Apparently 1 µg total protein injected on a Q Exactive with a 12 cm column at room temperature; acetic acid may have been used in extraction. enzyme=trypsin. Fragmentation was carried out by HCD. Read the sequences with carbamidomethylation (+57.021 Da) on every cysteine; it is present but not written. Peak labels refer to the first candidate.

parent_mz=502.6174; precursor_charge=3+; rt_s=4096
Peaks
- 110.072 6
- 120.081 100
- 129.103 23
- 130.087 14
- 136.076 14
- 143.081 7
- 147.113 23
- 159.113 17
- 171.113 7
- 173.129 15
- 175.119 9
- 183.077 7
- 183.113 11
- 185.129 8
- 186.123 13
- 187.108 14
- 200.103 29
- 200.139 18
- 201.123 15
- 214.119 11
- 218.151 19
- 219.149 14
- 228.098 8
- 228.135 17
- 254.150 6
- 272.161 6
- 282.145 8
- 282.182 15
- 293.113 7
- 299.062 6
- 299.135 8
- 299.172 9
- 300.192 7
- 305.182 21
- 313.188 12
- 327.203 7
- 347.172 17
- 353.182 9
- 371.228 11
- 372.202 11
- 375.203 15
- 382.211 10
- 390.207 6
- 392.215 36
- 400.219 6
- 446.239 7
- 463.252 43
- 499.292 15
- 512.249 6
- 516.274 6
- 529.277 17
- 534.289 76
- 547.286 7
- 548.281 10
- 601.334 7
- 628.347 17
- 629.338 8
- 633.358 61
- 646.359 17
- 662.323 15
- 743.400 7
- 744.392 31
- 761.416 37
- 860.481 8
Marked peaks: Imm-F 120.08, y1-18 129.10, y1-17 130.09, internal-AA 143.08, y1 147.11, a2 159.11, internal-VA 171.11, internal-IA 185.13, b2 187.11, internal-AQ 200.10, y2-18 200.14, y2-17 201.12, y2 218.15, internal-VQ 228.14, internal-SIA-18 254.15, internal-SIA 272.16, b3-18 282.18, internal-QVA 299.17, b3 300.19, y3 305.18, internal-IAQ 313.19, internal-VQV 327.20, internal-AQF 347.17, b4 371.23, internal-QFV 375.20, y4 392.22, internal-SIAQ 400.22, internal-AQFV 446.24, y5 463.25, b5 499.29, y6-18 516.27, y6 534.29, b6-18 628.35, y7 633.36, b6 646.36, y8-18 743.40, y8-17 744.39, y8 761.42, y9 860.48
Top hit: VSIAQFVQVAASSAK
ID confidence: almost certain, 99%
PTMs: none
Molecular formula: C67H112N18O21
Theoretical neutral mass: 1504.8249 Da
Precursor mass error: +3.6 ppm
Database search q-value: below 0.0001
Observed mass: 1504.830 Da